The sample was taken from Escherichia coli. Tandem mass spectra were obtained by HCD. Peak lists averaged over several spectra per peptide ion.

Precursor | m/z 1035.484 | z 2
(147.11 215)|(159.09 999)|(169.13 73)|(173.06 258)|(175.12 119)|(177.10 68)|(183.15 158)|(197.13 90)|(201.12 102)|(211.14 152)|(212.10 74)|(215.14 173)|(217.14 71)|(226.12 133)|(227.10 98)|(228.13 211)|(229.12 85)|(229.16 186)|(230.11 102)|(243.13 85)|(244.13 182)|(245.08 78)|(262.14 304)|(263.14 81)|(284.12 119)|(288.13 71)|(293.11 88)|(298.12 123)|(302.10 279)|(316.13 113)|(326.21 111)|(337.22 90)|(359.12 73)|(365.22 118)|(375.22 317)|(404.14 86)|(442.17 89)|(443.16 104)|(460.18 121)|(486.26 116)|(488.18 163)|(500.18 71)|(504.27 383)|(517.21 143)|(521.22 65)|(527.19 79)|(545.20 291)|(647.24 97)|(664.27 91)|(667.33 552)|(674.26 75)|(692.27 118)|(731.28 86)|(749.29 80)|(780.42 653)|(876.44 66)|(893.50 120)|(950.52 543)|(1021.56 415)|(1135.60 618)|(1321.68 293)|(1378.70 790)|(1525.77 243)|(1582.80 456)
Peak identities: 159.09: W immonium, 1378.70: y12+, 780.42: y6+, 1135.60: y10+, 667.33: y5+, 950.52: y8+, 1582.80: y14+, 1021.56: y9+, 504.27: y4+, 375.22: y3+, 262.14: y2+, 1321.68: y11+, 545.20: b5+, 302.10: b3+, 173.06: b2+, 1525.77: y13+, 147.11: y1+, 244.13: y2-H2O+, 215.14: internal-EL-CO, 488.18: b4+, 517.21: a5+, 298.12: internal-EW-H2O, 460.18: a4+, 893.50: y7+, 692.27: b6+, 486.26: y4-H2O+, 316.13: internal-EW, 201.12: internal-LD-CO, 664.27: a6+, 293.11: internal-YE, 731.28: b7-H2O+, 243.13: internal-EL, 229.12: internal-LD, 263.14: y2+ isotope, 749.29: b7+, 527.19: b5-H2O+, 245.08: internal-DE, 674.26: b6-H2O+, 288.13: internal-EW-CO, 521.22: internal-YELD
Likeliest peptide: GDEWGFGWNAGILYELDK, confident, 99%
Chemical formula: C97H132N22O29
Theoretical neutral mass: 2068.9531 Da
Share of listed intensity explained: 80%
Backbone bonds with an ion: 16 of 17
Residues whose order the peaks leave open: G1-D2